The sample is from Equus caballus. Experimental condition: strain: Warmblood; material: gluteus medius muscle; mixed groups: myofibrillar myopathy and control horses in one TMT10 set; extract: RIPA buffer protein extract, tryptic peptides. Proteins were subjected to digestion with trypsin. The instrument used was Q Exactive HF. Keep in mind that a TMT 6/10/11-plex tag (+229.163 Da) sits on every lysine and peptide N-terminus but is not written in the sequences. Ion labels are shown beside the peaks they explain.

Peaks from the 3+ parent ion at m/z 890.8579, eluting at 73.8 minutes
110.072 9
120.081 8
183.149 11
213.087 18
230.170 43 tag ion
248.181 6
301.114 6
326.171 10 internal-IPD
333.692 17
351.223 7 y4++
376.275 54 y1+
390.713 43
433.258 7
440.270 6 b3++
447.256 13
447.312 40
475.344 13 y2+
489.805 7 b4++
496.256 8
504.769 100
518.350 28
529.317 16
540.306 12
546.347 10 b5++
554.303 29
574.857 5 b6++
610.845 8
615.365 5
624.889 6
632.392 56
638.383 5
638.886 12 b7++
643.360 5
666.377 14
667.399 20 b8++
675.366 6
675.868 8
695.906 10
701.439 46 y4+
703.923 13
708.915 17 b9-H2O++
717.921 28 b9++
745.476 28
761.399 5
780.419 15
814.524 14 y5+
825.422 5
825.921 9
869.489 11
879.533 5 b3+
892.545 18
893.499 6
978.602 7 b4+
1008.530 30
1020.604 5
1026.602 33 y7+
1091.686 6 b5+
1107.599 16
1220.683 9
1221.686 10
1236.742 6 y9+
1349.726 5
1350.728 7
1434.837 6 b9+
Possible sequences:
1. YKEVIGQGTPIPDLPEVK (99%)
Molecular formula: C115[13C]12H207N24[15N]3O34
Bonds covered: 12 of 17
Protein: Nebulin (NEB, F6U1P4)
Residues: 7397-7414
Precursor neutral mass: 2669.552 Da
Residues whose order the peaks leave open: Y1-E3, P10-I11, P12-D13, P15-E16
Another precursor seems to contribute: LGEHNIDVLEGNEQFINAAK, 3+, precursor 890.48. Ions: y2+ 447.312, y3+ 518.350, b3+ 529.317, y4+ 632.392, b4+ 666.377, y5+ 745.476, b5+ 780.419, y6+ 892.545, b6+ 893.499, b7+ 1008.530, y7+ 1020.604, b8+ 1107.599, b9+ 1220.683, b10+ 1349.726